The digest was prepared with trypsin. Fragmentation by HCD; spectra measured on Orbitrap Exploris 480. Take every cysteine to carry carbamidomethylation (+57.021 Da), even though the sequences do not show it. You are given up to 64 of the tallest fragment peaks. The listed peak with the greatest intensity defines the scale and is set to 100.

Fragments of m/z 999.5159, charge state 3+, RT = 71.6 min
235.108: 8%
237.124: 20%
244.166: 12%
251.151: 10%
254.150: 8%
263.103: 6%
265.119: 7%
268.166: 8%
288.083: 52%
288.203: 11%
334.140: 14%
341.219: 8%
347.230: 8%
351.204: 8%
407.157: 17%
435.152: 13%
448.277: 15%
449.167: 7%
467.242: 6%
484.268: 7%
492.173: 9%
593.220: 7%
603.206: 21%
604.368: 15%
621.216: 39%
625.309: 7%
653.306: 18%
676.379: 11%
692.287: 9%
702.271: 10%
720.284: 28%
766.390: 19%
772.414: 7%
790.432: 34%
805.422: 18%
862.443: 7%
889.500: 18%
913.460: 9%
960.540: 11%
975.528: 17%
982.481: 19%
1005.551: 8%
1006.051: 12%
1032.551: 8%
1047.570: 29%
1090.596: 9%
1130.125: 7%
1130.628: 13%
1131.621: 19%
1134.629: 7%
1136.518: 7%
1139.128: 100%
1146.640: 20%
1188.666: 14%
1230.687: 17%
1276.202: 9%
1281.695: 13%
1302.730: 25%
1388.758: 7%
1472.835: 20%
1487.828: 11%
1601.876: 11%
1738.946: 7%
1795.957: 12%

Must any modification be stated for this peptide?
Yes: deamidation on N1.

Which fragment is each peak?
347.230	y3 +SLK
448.277	y4 +T
604.368	y6 +GV
790.432	y8 +GE
889.500	y9 +V
960.540	y10 +A
1472.835	y16
1601.876	y17 +E
1738.946	y18 +H
1795.957	y19 +G
1005.551	y21²⁺ +TL
1090.596	y23²⁺ +GI
1139.128	y24²⁺ +P
1188.666	y25²⁺ +V
1281.695	y27²⁺ +GE
288.083	b3 +N[+0.9840]GD
435.152	b4 +F
492.173	b5 +G
621.216	b6 +E
720.284	b7 +V
772.414	y8-H2O
1130.125	y24-H2O²⁺
603.206	b6-H2O
702.271	b7-H2O
407.157	a4
593.220	a6
692.287	a7
235.108	int(DF-CO)
254.150	int(VPG)
263.103	int(DF)
268.166	int(PGI)
334.140	int(FGE)
449.167	int(DFGE)
1006.051	y21²⁺ M+1
1130.628	y24-H2O²⁺ M+1

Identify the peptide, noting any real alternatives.
N[+0.9840]GDFGEVPGITLGHEGVGVVTAVGEGVTSLK
Confidence: 98%
Other candidates: none found

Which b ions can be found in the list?
b3, b4, b5, b6 and b7.